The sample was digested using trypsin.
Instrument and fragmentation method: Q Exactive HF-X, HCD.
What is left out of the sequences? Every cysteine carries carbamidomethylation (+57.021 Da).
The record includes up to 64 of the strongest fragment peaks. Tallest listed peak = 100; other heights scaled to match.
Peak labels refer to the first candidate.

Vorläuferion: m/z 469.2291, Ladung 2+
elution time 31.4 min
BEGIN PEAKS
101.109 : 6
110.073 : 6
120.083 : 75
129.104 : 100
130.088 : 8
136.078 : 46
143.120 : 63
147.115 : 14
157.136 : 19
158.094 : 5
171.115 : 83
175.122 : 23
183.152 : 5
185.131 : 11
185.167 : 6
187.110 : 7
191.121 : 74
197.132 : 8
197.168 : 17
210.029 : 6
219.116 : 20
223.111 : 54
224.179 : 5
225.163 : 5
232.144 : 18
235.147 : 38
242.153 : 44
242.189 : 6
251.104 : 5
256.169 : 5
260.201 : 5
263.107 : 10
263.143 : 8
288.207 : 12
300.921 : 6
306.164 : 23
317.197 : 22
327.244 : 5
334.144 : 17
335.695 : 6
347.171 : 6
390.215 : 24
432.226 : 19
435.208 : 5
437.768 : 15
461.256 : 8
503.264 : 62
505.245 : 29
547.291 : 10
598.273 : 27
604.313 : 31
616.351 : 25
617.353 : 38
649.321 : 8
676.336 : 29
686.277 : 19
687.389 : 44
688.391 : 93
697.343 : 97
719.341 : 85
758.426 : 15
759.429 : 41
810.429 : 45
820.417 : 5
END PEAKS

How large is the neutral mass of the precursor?
It is 936.444 Da, since (m/z − 1.00728) × 2 gives that value.

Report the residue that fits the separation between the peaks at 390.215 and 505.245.
The gap comes to 115.030. The residue that fits is aspartate (D), residue mass 115.027.

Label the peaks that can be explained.
mz,ion
175.122,y(1) +R
390.215,y(3) +SQ
505.245,y(4) +D
604.313,y(5) +V
719.341,y(6) +D
219.116,b(2) +AF
334.144,b(3) +D
158.094,y(1)-NH3
191.121,a(2)
120.083,immonium F

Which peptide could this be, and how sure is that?
AFDVDSQR (prob. 0.99)
Looks chimeric with: KIVYEMR (2+, m/z 469.77): b(2) 242.189, y(2) 306.164, y(3) 435.208, y(4) 598.273, y(5) 697.343, y(6) 810.429